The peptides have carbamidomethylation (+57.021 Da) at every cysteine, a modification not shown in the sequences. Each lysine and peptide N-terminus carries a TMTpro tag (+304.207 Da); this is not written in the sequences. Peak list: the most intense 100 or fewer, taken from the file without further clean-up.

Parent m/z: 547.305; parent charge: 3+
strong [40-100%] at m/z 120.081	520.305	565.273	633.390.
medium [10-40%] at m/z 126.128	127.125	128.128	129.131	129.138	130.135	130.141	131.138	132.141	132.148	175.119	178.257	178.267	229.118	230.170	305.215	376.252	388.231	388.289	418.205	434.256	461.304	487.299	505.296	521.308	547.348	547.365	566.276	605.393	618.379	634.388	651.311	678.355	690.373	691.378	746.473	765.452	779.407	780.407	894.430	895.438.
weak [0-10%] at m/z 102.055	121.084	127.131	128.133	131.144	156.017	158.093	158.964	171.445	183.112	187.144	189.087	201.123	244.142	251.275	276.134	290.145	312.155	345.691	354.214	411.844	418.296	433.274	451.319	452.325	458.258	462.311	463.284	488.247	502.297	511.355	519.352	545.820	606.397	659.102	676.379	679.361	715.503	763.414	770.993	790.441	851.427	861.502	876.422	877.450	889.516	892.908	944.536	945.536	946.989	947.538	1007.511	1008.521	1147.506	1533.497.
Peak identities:
175.119,y1 +R
290.145,y2 +D
418.205,y3 +Q
565.273,y4 +F
678.355,y5 +L
779.407,y6 +T
894.430,y7 +D
1007.511,y8 +I
376.252,b1 +A
463.284,b2 +S
520.305,b3 +G
633.390,b4 +I
746.473,b5 +I
861.502,b6 +D
158.093,y1-NH3
876.422,y7-H2O
502.297,b3-H2O
944.536,b7-H2O
605.393,a4
201.123,internal-ID-CO
229.118,internal-ID
276.134,internal-FQ
120.081,immonium F
305.215,cleaved tag
126.128,tag reporter
127.125,tag reporter
127.131,tag reporter
128.128,tag reporter
128.133,tag reporter
129.131,tag reporter
129.138,tag reporter
130.135,tag reporter
130.141,tag reporter
131.138,tag reporter
131.144,tag reporter
132.141,tag reporter
132.148,tag reporter
121.084,immonium F M+1
521.308,b3 M+1
566.276,y4 M+1
606.397,a4 M+1
634.388,b4 M+1
679.361,y5 M+1
780.407,y6 M+1
895.438,y7 M+1
945.536,b7-H2O M+1
1008.521,y8 M+1
Plausible peptides: {"ASGIIDTLFQDR": 0.99}
Chemical formula: C66[13C]7H119N17[15N]2O23 | Calculated mass: 1638.8902 Da | Cleavages seen: 11 of 11 | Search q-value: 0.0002 | Protein: Clusterin (Clu, Q06890) | Residues: 182-193 | Organism: Mus musculus | Observed mass: 1638.893 Da | Order not fixed by the main ion series: none

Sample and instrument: The biological source of the sample is Mus musculus. Digested with trypsin. Acquisition details: instrument Orbitrap Fusion Lumos, fragmentation HCD.